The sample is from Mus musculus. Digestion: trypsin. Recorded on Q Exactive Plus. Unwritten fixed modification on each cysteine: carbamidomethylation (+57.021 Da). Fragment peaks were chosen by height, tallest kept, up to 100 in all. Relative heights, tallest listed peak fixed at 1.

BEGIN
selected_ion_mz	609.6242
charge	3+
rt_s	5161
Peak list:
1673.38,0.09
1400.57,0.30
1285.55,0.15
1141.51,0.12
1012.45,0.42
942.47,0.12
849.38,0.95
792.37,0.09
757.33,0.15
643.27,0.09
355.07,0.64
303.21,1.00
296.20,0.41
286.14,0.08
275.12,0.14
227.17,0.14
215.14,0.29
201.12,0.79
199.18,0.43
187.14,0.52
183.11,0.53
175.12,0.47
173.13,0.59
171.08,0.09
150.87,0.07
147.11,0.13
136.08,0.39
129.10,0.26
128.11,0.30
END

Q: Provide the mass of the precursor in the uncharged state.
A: 1825.851 Da, which is the difference m/z − 1.00728 multiplied by 3.

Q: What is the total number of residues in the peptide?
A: 16 residues.

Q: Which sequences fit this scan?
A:
1. VTLLDGSEYGCDVDKR	firm, 99%

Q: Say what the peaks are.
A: 175.12 [y1]; 303.21 [y2]; 792.37 [y6]; 849.38 [y7]; 1012.45 [y8]; 1285.55 [y11]; 643.27 [y11²⁺]; 1400.57 [y12]; 757.33 [y13²⁺]; 201.12 [b2]; 183.11 [b2-H2O]; 296.20 [b3-H2O]; 173.13 [a2]; 187.14 [internal TL-CO]; 199.18 [internal LL-CO]; 215.14 [internal TL]; 227.17 [internal LL]; 286.14 [internal LDG]; 136.08 [imm(Y)]